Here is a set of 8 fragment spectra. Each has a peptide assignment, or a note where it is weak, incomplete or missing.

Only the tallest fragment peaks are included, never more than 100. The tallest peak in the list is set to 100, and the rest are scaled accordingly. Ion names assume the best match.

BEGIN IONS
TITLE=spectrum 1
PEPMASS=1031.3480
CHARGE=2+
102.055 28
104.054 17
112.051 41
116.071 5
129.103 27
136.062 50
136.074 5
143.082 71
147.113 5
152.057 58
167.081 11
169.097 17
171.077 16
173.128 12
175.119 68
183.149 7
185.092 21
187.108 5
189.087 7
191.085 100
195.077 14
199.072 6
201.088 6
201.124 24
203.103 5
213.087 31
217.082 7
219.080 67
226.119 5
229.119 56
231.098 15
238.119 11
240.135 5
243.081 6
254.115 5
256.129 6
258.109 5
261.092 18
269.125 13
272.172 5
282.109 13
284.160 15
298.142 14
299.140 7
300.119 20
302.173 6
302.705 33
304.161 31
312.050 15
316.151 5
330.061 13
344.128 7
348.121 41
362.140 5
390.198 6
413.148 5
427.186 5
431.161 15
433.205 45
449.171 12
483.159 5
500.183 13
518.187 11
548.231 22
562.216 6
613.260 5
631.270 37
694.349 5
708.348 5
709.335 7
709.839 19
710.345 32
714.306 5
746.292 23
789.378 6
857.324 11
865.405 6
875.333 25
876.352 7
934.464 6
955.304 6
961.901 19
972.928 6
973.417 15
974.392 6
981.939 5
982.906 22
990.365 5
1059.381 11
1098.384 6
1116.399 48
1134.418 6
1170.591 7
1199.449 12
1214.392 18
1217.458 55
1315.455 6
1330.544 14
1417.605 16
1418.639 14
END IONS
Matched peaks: 175.119 y1 +R | 304.161 y2 +E | 433.205 y3 +E | 548.231 y4 +D | 219.080 b2 +SM | 348.121 b3 +E | 449.171 b4 +T | 746.292 y6-H3PO4 | 875.333 y7-H3PO4 | 955.304 y7-H2O | 990.365 y8-H3PO4 | 1134.418 y10-H3PO4 | 1214.392 y10-H2O | 431.161 b4-H2O | 518.187 b5-H2O | 631.270 b6-H2O | 191.085 a2 | 284.160 internal TSL-H2O | 302.173 internal TSL | 344.128 internal MET-H2O | 362.140 internal MET | 102.055 Imm-E | 104.054 Imm-M
Putative peptide: SMETSLT[Phospho]GSDEDT[Phospho]DEER
Conf.: 0.55
Could also be: SMETS[Phospho]LTGSDEDT[Phospho]DEER - 0.35; SMETSLTGS[Phospho]DEDT[Phospho]DEER - 0.05
Organism: Neurospora crassa

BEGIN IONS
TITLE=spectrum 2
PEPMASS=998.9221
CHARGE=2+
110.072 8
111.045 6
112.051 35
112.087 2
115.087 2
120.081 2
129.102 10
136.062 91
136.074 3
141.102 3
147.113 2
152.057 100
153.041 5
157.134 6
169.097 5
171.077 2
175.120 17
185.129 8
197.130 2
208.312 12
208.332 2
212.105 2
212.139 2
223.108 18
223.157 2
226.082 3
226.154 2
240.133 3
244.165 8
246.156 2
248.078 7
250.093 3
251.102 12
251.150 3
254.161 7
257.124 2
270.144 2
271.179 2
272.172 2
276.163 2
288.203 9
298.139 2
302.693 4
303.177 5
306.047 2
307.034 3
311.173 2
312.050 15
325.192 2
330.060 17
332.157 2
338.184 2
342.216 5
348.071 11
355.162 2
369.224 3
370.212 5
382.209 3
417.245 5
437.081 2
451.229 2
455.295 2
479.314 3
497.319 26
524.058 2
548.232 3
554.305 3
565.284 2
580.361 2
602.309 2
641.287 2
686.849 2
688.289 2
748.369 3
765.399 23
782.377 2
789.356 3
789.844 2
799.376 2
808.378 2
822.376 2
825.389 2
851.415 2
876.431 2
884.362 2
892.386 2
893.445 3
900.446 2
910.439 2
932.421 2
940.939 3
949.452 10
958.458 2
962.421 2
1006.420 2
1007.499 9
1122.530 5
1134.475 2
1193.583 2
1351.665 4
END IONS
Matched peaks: 175.120 y1 +R | 288.203 y2 +L | 417.245 y3 +E | 554.305 y4 +H | 765.399 y6 +PN | 1007.499 y8 +NQ | 1122.530 y9 +D | 251.102 b2 +SY | 271.179 y2-NH3 | 748.369 y6-NH3 | 876.431 y7-NH3 | 332.157 b3-H2O | 548.232 b5-H3PO4 | 1006.420 b10-H3PO4 | 1134.475 b11-H3PO4 | 223.108 a2 | 110.072 Imm-H | 112.087 Imm-R-NH3 | 136.074 Imm-Y
Putative peptide: SYVS[Phospho]EGTADNQPNHELR
Conf.: 0.45
Could also be: SYVSEGT[Phospho]ADNQPNHELR - 0.30; S[Phospho]YVSEGTADNQPNHELR - 0.20
Organism: Neurospora crassa

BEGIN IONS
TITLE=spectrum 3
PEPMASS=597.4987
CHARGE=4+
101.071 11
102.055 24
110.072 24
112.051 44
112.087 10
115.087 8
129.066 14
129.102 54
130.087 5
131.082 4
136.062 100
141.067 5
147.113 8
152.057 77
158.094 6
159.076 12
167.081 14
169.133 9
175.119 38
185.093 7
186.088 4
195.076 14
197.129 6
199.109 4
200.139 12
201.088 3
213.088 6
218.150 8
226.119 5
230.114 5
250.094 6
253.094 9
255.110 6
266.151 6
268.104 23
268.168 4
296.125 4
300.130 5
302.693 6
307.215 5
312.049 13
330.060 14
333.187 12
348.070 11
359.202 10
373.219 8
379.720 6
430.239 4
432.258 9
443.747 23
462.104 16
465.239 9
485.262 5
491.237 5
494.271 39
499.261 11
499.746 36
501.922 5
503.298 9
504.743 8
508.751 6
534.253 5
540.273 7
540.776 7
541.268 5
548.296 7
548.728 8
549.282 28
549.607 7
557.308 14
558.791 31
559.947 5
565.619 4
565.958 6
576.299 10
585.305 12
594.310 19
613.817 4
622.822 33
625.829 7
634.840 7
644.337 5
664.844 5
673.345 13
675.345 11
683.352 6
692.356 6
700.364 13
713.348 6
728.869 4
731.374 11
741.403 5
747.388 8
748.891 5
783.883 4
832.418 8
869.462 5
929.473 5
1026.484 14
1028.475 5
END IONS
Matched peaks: 175.119 y1 +R | 373.219 y3 +PT | 379.720 y7++ | 443.747 y9++ +GA | 494.271 y10++ +T | 558.791 y11++ +E | 594.310 y12++ +A | 622.822 y13++ +G | 673.345 y14++ +T | 129.066 b2 +AG | 186.088 b3 +G | 300.130 b4 +N | 741.403 y7-NH3 | 869.462 y9-NH3 | 485.262 y10-H2O++ | 585.305 y12-H2O++ | 613.817 y13-H2O++ | 101.071 a2 | 158.094 a3 | 230.114 internal TGA | 102.055 Imm-E | 112.087 Imm-R-NH3
Putative peptide: AGGNSS[Phospho]DDEETGAETGAGTARPTR
Conf.: 0.50
Could also be: AGGNS[Phospho]SDDEETGAETGAGTARPTR - 0.45
Organism: Neurospora crassa

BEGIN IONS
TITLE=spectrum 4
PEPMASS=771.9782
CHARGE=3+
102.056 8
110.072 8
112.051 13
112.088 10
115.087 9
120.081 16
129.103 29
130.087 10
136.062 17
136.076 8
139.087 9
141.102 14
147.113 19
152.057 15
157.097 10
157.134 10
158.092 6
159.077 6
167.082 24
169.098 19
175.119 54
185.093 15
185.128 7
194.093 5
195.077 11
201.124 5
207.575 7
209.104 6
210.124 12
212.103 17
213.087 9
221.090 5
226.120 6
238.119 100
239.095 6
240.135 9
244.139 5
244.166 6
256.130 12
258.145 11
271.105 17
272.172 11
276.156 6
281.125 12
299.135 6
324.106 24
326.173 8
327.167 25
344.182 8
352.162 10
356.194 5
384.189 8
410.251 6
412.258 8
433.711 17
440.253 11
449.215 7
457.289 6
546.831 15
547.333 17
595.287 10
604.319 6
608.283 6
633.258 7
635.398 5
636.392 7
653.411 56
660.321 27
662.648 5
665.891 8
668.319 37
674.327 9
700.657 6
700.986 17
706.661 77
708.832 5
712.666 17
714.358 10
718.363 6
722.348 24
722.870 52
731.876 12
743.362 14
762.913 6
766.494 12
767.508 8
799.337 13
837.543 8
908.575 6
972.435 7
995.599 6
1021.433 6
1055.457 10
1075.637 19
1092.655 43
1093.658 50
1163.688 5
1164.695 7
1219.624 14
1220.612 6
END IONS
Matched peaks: 175.119 y1 +R | 595.287 y5 | 433.711 y7++ +RD | 660.321 y12++ | 158.092 y1-NH3 | 1021.433 y9-NH3 | 743.362 y14-H3PO4++ | 633.258 b5-H3PO4 | 102.056 Imm-E | 112.088 Imm-R-NH3 | 120.081 Imm-F | 136.076 Imm-Y
Putative peptide: DYS[Phospho]REPS[Phospho]PALGDRDASFDR
Conf.: 0.85
Could also be: DY[Phospho]SREPS[Phospho]PALGDRDASFDR - 0.05
Precursor error: +1.2 ppm
Organism: Neurospora crassa
Residues whose order the peaks leave open: D1-S7, P8-D12, R13-D14, A15-D18

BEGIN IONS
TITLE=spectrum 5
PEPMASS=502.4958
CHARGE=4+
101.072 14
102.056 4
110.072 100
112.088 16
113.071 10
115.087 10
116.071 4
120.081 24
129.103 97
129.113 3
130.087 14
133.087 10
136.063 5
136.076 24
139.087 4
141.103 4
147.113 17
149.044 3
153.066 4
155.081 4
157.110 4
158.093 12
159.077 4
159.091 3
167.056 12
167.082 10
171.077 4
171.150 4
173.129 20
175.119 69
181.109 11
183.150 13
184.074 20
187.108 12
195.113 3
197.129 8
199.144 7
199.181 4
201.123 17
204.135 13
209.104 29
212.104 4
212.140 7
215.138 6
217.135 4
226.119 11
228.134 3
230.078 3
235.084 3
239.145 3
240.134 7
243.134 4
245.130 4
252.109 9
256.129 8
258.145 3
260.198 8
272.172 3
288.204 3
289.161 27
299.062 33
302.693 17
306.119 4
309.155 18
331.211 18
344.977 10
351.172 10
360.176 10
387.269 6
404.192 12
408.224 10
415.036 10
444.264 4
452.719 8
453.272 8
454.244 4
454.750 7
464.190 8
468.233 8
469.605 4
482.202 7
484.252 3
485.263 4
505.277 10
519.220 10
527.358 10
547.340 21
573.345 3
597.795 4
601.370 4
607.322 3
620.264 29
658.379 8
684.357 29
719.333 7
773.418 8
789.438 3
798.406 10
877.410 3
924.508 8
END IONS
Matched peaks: 175.119 y1 +R | 684.357 y5 | 798.406 y6 +N | 468.233 y7++ +H | 597.795 y10++ +STA | 197.129 b2 +VP | 157.110 y1-H2O | 158.093 y1-NH3 | 408.224 b4-H3PO4 | 505.277 b5-H3PO4 | 607.322 internal PISTAH | 101.072 Imm-Q | 110.072 Imm-H | 112.088 Imm-R-NH3 | 120.081 Imm-F | 129.113 Imm-R
Putative peptide: VPQT[Phospho]PPISTAHNPHFQR
Conf.: 0.98
Could also be: none
Precursor error: +0.9 ppm
Organism: Neurospora crassa
Residues whose order the peaks leave open: V1-P2, Q3-I7, S8-A10, P13-Q16

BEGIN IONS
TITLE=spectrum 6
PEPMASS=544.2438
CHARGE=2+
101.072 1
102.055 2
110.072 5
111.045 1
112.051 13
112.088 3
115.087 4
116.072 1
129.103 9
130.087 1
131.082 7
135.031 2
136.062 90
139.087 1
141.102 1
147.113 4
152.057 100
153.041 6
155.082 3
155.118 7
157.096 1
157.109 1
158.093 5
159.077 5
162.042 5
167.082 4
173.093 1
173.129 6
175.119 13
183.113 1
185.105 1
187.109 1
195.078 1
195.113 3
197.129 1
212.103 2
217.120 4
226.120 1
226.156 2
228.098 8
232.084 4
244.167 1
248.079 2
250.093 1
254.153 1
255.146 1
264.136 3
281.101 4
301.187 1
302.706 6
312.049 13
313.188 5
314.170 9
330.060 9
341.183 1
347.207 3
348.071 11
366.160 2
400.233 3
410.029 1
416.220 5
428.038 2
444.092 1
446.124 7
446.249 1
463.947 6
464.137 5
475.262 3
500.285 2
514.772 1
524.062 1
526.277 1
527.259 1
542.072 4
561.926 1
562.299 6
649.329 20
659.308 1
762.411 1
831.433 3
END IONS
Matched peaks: 175.119 y1 +R | 347.207 y3 +AT | 475.262 y4 +Q | 562.299 y5 +S | 649.329 y6 +S | 762.411 y7 +I | 159.077 b2 +SA | 157.109 y1-H2O | 158.093 y1-NH3 | 831.433 y8-H3PO4 | 416.220 y8-H3PO4++ | 228.098 b3-H3PO4 | 341.183 b4-H3PO4 | 131.082 a2 | 101.072 Imm-Q | 112.088 Imm-R-NH3
Putative peptide: SAS[Phospho]ISSQATR
Conf.: 0.99
Could also be: none
Precursor error: +2.2 ppm
Organism: Neurospora crassa
Residues whose order the peaks leave open: S1-A2, A8-T9

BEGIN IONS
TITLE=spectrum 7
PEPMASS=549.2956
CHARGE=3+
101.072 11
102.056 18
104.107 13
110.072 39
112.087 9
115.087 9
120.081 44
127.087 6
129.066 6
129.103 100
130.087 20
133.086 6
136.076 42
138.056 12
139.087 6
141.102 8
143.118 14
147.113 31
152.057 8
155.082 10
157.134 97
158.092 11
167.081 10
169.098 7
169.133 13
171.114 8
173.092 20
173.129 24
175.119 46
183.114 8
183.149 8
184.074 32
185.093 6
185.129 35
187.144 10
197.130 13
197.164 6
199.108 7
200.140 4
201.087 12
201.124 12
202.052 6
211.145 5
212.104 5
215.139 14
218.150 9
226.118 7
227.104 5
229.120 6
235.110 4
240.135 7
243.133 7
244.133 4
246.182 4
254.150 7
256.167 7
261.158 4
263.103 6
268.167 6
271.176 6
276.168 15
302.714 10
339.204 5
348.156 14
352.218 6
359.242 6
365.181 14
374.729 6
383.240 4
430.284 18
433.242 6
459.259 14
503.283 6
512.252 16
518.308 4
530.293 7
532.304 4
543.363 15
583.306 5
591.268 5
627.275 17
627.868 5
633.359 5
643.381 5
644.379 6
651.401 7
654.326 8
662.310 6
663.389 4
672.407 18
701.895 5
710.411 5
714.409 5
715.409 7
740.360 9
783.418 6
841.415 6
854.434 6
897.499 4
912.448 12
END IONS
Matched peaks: 175.119 y1 +R | 359.242 y3 +AL | 430.284 y4 +A | 543.363 y5 +I | 672.407 y6 +E | 158.092 y1-NH3 | 271.176 y2-NH3 | 710.411 y13-H3PO4++ | 199.108 b2-NH3 | 651.401 b6-H3PO4 | 374.729 b7-H3PO4++ | 503.283 b9-H3PO4++ | 101.072 Imm-Q | 102.056 Imm-E | 112.087 Imm-R-NH3
Putative peptide: KSRPLS[Phospho]PQEIAALR
Conf.: 0.85
Could also be: none
Precursor error: -3.8 ppm
Organism: Neurospora crassa
Residues whose order the peaks leave open: K1-Q8, A12-L13

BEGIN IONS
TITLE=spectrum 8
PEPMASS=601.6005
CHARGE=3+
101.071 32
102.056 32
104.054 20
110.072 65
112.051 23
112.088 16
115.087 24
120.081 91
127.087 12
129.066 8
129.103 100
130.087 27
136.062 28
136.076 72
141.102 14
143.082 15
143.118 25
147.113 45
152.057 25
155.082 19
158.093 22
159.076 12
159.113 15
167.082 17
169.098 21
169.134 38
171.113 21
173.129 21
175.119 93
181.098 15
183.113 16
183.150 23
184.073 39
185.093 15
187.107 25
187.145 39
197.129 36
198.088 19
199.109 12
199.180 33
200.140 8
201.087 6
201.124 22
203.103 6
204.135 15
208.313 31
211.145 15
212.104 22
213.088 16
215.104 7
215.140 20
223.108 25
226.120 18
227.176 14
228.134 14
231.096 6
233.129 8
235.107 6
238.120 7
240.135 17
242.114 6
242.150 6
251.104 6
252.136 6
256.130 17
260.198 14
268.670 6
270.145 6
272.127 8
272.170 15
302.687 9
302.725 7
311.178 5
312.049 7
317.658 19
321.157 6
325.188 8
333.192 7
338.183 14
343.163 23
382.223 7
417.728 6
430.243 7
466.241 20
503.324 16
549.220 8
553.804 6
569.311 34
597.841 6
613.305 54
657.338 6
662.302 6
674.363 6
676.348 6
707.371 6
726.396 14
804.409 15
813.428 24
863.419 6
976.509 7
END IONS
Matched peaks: 175.119 y1 +R | 338.183 y2 +Y | 466.241 y3 +Q | 613.305 y4 +F | 726.396 y5 +I | 813.428 y6 +S | 662.302 y10++ | 158.093 y1-NH3 | 321.157 y2-NH3 | 311.178 b3-H3PO4 | 382.223 b4-H3PO4 | 549.220 b5-H3PO4 | 101.071 Imm-Q | 102.056 Imm-E | 112.088 Imm-R-NH3 | 120.081 Imm-F | 136.076 Imm-Y
Putative peptide: ART[Phospho]AS[Phospho]LTESIFQYR
Conf.: 0.40
Could also be: ART[Phospho]ASLT[Phospho]ESIFQYR - 0.40; ARTAS[Phospho]LT[Phospho]ESIFQYR - 0.15
Organism: Neurospora crassa

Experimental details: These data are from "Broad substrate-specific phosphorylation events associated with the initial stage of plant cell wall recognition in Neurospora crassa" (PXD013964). The sample was sourced from Neurospora crassa. The proteins were cleaved with trypsin. Instrument for these spectra: Q Exactive.